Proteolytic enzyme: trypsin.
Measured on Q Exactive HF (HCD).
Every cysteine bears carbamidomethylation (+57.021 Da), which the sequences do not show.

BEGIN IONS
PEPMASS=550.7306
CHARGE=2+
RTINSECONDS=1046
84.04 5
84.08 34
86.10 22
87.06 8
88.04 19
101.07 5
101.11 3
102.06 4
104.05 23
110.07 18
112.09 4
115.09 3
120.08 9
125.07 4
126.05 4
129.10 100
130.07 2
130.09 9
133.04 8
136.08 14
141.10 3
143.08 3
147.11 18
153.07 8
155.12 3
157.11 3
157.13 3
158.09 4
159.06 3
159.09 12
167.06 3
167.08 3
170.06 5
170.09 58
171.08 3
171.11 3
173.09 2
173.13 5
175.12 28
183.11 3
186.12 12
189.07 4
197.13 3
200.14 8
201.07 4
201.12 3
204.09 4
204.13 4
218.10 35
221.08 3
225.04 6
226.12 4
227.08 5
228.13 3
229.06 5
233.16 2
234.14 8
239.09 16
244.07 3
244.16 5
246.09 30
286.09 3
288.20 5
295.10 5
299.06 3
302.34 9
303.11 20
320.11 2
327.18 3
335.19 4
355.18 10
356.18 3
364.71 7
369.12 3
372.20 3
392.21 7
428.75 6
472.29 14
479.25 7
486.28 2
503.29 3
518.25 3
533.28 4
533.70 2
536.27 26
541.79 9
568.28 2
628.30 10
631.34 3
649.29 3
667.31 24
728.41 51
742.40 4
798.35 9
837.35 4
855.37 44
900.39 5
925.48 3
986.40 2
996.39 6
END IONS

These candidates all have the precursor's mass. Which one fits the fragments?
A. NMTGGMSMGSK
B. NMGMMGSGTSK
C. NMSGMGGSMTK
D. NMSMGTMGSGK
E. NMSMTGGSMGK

Answer: B
Matching the b and y ions to the spectrum gives 5 for A, 11 for B, 4 for C, 5 for D and 5 for E.

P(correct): 99%
Fragment assignments:
- 84.08: Imm-K-NH3
- 87.06: a1+
- 101.11: Imm-K
- 104.05: Imm-M
- 129.10: y1-H2O+
- 130.09: y1-NH3+
- 147.11: y1+
- 218.10: a2+
- 229.06: b2-NH3+
- 234.14: y2+
- 246.09: b2+
- 286.09: b3-NH3+
- 303.11: b3+
- 320.11: internal MGM
- 392.21: y4+
- 479.25: y5+
- 518.25: y6-H2O+
- 536.27: y6+
- 649.29: y7-H2O+
- 667.31: y7+
- 798.35: y8+
- 837.35: y9-H2O+
- 855.37: y9+
- 986.40: y10+